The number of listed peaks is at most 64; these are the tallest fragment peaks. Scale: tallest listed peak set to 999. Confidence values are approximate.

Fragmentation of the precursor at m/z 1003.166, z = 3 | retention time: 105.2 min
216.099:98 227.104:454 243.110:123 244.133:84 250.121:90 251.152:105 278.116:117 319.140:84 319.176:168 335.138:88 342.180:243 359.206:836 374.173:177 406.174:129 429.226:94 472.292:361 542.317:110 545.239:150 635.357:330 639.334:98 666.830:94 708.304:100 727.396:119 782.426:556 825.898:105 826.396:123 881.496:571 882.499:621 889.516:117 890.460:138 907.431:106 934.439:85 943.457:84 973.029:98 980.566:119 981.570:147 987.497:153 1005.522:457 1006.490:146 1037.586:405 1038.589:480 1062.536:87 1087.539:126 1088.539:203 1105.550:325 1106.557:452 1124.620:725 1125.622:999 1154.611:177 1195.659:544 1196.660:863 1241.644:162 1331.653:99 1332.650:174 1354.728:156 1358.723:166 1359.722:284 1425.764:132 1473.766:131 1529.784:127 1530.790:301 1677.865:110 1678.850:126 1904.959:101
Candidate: KYHLNAYNTPEFGNYASGVVFYLPSR (confidence 99%)
Modified residues: none
Explained intensity: 64%
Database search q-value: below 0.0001
Precursor neutral mass: 3006.476 Da
Order taken from the database: K1-H3, N5-A6, N8-T9, P10-E11, G13-N14, P24-R26
Ion assignments:
| m/z | ion |
|---|---|
| 359.206 | y3+ +PSR |
| 472.292 | y4+ +L |
| 635.357 | y5+ +Y |
| 782.426 | y6+ +F |
| 881.496 | y7+ +V |
| 980.566 | y8+ +V |
| 1037.586 | y9+ +G |
| 1124.620 | y10+ +S |
| 1195.659 | y11+ +A |
| 1358.723 | y12+ +Y |
| 1529.784 | y14+ +GN |
| 429.226 | b3+ +KYH |
| 542.317 | b4+ +L |
| 727.396 | b6+ +NA |
| 890.460 | b7+ +Y |
| 1105.550 | b9+ +NT |
| 1331.653 | b11+ +PE |
| 342.180 | y3-NH3+ |
| 639.334 | b5-NH3+ |
| 1087.539 | b9-H2O+ |
| 216.099 | internal NT |
| 227.104 | internal PE |
| 244.133 | internal SGV |
| 250.121 | internal YN-CO |
| 251.152 | internal HL |
| 278.116 | internal YN |
| 319.140 | internal FGN |
| 335.138 | internal GNY |
| 374.173 | internal PEF |
| 406.174 | internal GNYA |
| 545.239 | internal PEFGN |
| 708.304 | internal PEFGNY |
| 882.499 | y7+ M+1 |
| 1038.589 | y9+ M+1 |
| 1125.622 | y10+ M+1 |

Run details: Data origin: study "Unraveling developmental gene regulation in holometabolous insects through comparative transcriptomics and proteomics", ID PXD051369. Biological source: Bombyx mori. Recorded for this sample: material: whole animal; time: egg, freshly laid (white); stage: egg. Digestion was done with trypsin. Instrument: Orbitrap Exploris 480; fragmentation: HCD.